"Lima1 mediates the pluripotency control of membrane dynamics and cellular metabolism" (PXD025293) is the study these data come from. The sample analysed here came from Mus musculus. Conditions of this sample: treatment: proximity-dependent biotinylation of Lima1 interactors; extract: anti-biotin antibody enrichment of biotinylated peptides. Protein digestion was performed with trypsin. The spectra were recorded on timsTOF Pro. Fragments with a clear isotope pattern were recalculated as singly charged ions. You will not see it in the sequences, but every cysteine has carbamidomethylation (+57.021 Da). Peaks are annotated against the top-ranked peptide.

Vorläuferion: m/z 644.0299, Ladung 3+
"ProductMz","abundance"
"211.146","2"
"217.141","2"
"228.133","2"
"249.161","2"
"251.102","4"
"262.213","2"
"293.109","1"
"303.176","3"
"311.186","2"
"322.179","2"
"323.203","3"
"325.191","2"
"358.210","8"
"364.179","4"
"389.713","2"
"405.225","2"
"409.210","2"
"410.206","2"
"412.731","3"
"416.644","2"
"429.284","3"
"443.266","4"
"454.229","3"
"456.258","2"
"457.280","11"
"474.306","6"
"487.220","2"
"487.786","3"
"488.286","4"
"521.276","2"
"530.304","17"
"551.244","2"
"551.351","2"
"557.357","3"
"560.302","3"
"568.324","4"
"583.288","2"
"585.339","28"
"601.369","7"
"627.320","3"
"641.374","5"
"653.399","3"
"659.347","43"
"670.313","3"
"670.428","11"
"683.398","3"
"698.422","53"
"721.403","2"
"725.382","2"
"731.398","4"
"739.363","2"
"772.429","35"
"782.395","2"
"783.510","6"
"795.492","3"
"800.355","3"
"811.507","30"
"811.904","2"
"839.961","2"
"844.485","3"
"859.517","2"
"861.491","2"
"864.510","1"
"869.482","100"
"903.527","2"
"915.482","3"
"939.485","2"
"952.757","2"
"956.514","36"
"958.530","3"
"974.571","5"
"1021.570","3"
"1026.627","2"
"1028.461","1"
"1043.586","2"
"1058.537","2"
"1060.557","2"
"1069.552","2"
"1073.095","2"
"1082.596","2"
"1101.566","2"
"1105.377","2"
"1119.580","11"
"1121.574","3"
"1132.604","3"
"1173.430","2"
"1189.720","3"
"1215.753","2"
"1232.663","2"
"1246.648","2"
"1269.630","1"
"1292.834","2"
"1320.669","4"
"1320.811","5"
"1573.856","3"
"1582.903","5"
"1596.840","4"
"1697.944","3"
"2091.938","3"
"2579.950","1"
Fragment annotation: 303.18 -> y(2), 530.30 -> y(4), 659.35 -> y(5), 772.43 -> y(6), 869.48 -> y(7), 956.51 -> y(8), 1119.58 -> y(9), 1232.66 -> y(10), 211.15 -> b(2), 358.21 -> b(3), 457.28 -> b(4), 585.34 -> b(5), 698.42 -> b(6), 811.51 -> b(7), 974.57 -> b(8), 939.49 -> y(8)-17, 1101.57 -> y(9)-18, 1043.59 -> b(9)-18, 429.28 -> a(4), 670.43 -> a(6), 783.51 -> a(7), 228.13 -> int(VQ), 251.10 -> int(YS), 454.23 -> int(PIEN), 488.29 -> int(LFVQ)
Sequence: PLFVQLLYSPIENIQR - very high, 99%
Chemical formula: C91H144N22O24 | Calculated monoisotopic mass: 1929.0724 Da | Bonds covered: 12 of 15 | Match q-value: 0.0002 | Taxon: Mus musculus | Neutral mass: 1929.068 Da | Peptide ends: one end was not made by the enzyme | Order not fixed by the main ion series: P1-L2, N13-I14, Q15-R16